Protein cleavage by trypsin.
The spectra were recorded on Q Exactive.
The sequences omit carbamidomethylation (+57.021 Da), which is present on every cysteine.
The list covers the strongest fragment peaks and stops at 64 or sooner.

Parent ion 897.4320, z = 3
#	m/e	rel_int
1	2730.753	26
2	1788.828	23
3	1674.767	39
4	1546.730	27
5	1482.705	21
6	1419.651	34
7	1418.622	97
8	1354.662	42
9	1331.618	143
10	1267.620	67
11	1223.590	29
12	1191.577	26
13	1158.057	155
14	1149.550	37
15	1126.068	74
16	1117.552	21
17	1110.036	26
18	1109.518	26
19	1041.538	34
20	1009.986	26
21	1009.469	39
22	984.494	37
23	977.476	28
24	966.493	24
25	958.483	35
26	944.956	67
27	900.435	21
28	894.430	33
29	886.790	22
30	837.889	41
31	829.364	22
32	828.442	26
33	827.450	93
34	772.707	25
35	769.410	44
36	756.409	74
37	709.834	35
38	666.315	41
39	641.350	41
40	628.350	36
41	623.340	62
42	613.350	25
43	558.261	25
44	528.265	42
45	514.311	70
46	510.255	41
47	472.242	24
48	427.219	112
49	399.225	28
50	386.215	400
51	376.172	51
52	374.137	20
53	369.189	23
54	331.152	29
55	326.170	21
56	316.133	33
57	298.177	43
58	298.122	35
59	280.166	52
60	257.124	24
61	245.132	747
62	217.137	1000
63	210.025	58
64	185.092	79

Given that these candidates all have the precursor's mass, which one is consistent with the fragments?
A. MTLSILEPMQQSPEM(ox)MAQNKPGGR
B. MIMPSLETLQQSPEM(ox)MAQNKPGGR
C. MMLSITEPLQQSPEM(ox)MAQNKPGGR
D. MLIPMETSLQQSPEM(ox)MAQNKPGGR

Option B: MIMPSLETLQQSPEM(ox)MAQNKPGGR. Totals of matched b and y ions: 12 for A, 20 for B, 15 for C and 15 for D.

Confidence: 0.90
Other contenders: MIMPSLETLQQSPEMM(ox)AQNKPGGR [0.05]
Fragment matches (top candidate):
185.092 internal PS
217.137 a2
245.132 b2
257.124 internal QQ
280.166 internal PSL-H2O
298.122 internal MPS-H2O
298.177 internal PSL
316.133 internal MPS
369.189 y4-NH3
374.137 internal PEM(ox)
376.172 b3
386.215 y4
427.219 internal PSLE
472.242 internal ETLQ
514.311 y5
528.265 internal PSLET
628.350 y6
641.350 internal PSLETL
666.315 y12++
709.834 y13++
756.409 y7
827.450 y8
829.364 y15-NH3++
837.889 y15++
894.430 y16++
944.956 y17++
958.483 y9
977.476 y18-CH4SO++
1009.469 y18++
1109.518 y20++
1149.550 y21-NH3++
1158.057 y21++
1191.577 y22-CH4SO++
1223.590 y22++
1267.620 y12-CH4SO
1331.618 y12
1354.662 y13-CH4SO
1482.705 y14-CH4SO
1546.730 y14
1674.767 y15